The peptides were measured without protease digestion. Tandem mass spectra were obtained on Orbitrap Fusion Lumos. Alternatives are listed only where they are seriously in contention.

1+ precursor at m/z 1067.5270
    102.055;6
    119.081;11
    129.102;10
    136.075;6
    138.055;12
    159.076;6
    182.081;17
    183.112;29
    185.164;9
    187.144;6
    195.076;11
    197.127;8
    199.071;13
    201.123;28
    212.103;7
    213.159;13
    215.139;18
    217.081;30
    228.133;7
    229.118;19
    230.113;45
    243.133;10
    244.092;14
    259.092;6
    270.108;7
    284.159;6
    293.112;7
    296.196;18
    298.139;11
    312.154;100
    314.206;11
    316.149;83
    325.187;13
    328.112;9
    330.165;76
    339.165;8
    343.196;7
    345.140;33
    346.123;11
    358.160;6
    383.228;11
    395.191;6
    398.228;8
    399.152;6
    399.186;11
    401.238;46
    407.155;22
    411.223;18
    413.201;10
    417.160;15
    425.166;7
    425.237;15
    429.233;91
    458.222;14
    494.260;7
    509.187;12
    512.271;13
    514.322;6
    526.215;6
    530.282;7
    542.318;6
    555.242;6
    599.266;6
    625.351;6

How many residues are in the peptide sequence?
The peptide is 9 residues long.

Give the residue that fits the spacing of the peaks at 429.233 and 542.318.
Gap 113.085: leucine or isoleucine (L/I), residue mass 113.084.

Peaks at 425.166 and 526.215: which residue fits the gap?
Peak-to-peak difference 101.049; matches threonine (T), residue mass 101.048.

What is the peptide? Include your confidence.
ISEVITQDY 99%

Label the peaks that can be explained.
imm(E)	102.055
imm(Y)	136.075
y1	182.081
b2	201.123
internal VIT-H2O	296.196
internal SEV-H2O	298.139
internal VIT	314.206
internal SEV	316.149
internal ITQ-H2O	325.187
b3	330.165
internal ITQ	343.196
internal TQD	345.140
a4	401.238
y3-H2O	407.155
b4-H2O	411.223
y3	425.166
b4	429.233
internal ITQD	458.222
y4-NH3	509.187
a5	514.322
y4	526.215
b5	542.318
b6-H2O	625.351

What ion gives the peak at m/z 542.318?
m/z 542.318 is assigned as b5, that is, the first 5 residues (ISEVI), charge 1+.

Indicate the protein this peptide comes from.
Nuclear receptor corepressor 2 (NCOR2, Q9Y618), residues 2136 to 2144.

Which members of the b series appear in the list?
b2, b3, b4 and b5.

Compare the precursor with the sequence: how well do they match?
A theoretical m/z of 1067.5255 puts the error at +1.4 ppm.